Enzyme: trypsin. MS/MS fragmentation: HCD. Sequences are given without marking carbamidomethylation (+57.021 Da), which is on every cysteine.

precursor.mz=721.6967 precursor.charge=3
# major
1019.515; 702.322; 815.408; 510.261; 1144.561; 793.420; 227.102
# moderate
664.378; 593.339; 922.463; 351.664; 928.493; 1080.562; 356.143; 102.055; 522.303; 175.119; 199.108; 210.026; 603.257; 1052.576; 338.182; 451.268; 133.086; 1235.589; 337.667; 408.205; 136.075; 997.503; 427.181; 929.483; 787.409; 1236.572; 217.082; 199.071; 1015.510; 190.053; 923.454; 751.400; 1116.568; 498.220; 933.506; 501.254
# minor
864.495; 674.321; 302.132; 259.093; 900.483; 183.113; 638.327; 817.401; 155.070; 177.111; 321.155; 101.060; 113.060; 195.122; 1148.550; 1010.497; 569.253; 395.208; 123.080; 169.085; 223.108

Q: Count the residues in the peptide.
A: Peptide length = 18 residues.

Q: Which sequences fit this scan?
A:
#1 [+42.0106]-M[+15.9949]ERQVLLSEPEEAAALYR, 0.99

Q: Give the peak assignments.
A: 1019.52 (y9) | 702.32 (b5) | 815.41 (b6) | 510.26 (y9(2+)) | 1144.56 (b9) | 793.42 (y7) | 227.10 (int(EP)) | 664.38 (y6) | 593.34 (y5) | 922.46 (y8) | 351.66 (b5(2+)) | 928.49 (b7) | 1080.56 (b9-CH4SO) | 356.14 (int(EPE)) | 102.06 (immonium E) | 522.30 (y4) | 175.12 (y1) | 199.11 (int(EP-CO)) | 603.26 (b4) | 338.18 (y2) | 451.27 (y3) | 1235.59 (y11) | 408.21 (b6(2+)) | 136.08 (immonium Y) | 427.18 (int(PEEA)) | 787.41 (a6) | 217.08 (int(SE)) | 199.07 (int(SE-H2O)) | 190.05 (b1) | 1116.57 (a9) | 498.22 (int(PEEAA)) | 501.25 (y9-H2O(2+)) | 864.50 (b7-CH4SO) | 302.13 (b4(2+)) | 259.09 (int(EE)) | 638.33 (b5-CH4SO) | 321.16 (y2-NH3) | 1148.55 (y10) | 569.25 (int(PEEAAA))

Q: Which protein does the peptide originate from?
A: Acylamino-acid-releasing enzyme (APEH, P13798), residues 1 to 18.

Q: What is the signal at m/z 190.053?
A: That's b1 at m/z 190.053, in other words the first residue (M), charge 1+.